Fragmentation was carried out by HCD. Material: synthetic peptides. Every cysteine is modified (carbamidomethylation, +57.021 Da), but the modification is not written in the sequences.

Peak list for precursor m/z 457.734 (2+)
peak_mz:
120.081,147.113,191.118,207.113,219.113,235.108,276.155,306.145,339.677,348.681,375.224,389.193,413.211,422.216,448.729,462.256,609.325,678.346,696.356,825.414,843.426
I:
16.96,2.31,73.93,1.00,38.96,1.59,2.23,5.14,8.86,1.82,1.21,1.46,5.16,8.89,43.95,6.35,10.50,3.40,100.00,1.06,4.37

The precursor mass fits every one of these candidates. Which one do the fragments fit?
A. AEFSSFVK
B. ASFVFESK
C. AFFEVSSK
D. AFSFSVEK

Answer D: AFSFSVEK. b and y ions matched in the spectrum: 3 for A, 5 for B, 6 for C and 11 for D.

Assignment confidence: 0.99
Peak labels: 120.08 imm. F, 147.11 y1, 191.12 a2, 207.11 int(FS-CO), 219.11 b2, 235.11 int(FS), 276.16 y2, 306.15 b3, 339.68 y6-H2O++, 348.68 y6++, 375.22 y3, 413.21 y7-H2O++, 422.22 y7++, 448.73 precursor-H2O++, 462.26 y4, 609.33 y5, 678.35 y6-H2O, 696.36 y6, 825.41 y7-H2O, 843.43 y7